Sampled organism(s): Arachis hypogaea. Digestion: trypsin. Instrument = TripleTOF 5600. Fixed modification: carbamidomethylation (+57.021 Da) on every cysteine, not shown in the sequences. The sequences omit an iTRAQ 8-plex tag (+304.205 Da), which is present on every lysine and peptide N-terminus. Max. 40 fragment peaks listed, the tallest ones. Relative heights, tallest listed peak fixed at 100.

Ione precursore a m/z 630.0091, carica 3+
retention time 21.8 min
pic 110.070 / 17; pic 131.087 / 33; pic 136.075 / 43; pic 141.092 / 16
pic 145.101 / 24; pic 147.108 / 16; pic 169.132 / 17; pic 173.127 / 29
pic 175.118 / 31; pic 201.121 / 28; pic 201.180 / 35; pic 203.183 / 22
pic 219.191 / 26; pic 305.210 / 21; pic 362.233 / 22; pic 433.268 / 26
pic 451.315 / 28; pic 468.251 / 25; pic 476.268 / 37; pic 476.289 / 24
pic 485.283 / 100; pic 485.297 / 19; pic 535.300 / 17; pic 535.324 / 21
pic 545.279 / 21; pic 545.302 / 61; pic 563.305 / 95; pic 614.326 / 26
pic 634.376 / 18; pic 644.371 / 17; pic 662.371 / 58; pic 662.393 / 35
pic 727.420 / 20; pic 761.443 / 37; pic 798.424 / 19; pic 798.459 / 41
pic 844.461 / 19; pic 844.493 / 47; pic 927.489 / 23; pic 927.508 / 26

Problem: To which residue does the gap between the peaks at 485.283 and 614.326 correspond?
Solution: Gap: 129.043 | Match: glutamate (E) | Residue mass: 129.043

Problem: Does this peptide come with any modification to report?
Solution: Modifications to report: none.

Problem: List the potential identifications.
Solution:
1. GNSVVTVEALEPVNR 99%

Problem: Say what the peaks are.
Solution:
ion	m/z
int(VT-CO)	173.13
y1	175.12
int(VT)	201.12
whole tag	305.21
b1	362.23
y4-NH3	468.25
b2	476.27
y4	485.28
b3-H2O	545.30
b3	563.31
y5	614.33
b4-H2O	644.37
b4	662.37
b5	761.44
b6-H2O	844.49
y8	927.49

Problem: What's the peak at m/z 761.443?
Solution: m/z 761.443 = b5; the first 5 residues (GNSVV), charge 1+.

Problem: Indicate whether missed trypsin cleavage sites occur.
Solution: It has none.

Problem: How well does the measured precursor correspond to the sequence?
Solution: The computed m/z is 630.0196; the error is therefore -16.6 ppm.